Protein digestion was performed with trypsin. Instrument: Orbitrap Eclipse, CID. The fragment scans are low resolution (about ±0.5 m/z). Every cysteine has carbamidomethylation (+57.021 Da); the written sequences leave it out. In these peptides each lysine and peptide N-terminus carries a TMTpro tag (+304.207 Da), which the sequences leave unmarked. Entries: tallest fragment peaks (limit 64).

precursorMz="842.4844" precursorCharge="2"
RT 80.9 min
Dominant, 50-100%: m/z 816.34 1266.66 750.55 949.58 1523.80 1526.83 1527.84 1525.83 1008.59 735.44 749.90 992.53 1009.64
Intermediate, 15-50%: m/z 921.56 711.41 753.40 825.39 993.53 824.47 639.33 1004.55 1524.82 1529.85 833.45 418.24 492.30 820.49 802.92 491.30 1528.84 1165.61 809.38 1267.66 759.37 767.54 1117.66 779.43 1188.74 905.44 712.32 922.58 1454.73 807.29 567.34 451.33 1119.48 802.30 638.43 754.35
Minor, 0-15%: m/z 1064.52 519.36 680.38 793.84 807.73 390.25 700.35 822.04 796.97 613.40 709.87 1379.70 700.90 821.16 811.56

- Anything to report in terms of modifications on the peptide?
  No, none to report.

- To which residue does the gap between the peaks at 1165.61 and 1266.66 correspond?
  Gap 101.05: threonine (T), residue mass 101.05.

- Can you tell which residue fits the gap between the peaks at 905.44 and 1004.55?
  The interval measures 99.11 and matches valine (V), residue mass 99.07.

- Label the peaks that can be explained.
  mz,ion
567.34,y5
680.38,y6
779.43,y7
949.58,y9
1064.52,y10
1165.61,y11
1266.66,y12
418.24,b1
519.36,b2
735.44,b4
905.44,b6
1004.55,b7
1117.66,b8
1188.74,b9
491.30,a2
390.25,a1 or y7(2+)
833.45,parent-H2O(2+)
1267.66,y12 isotope

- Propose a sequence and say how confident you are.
  LTTDAVVLATGYR 0.99